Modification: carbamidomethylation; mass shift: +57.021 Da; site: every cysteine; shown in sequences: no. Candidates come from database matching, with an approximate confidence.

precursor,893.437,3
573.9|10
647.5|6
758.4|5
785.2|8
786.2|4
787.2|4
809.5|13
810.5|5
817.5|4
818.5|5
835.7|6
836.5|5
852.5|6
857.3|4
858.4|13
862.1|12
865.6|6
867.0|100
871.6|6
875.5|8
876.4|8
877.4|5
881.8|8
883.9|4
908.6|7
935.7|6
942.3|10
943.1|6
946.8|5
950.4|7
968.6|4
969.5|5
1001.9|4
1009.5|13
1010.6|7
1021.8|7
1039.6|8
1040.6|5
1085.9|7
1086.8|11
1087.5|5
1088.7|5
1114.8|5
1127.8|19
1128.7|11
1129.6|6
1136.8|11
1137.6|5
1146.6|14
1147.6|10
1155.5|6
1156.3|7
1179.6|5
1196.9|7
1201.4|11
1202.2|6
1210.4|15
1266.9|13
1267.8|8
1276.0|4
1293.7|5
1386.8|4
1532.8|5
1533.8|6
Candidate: no confident match
Neutral mass: 2677.289 Da

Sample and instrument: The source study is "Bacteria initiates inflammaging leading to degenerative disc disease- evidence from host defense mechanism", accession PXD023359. The sample material stems from Homo sapiens. Recorded for this sample: clinical group: herniated disc. Digestion of the proteins employed trypsin. Recorded with CID fragmentation (instrument: LTQ Orbitrap Velos). The fragment scans are low resolution (about ±0.5 m/z).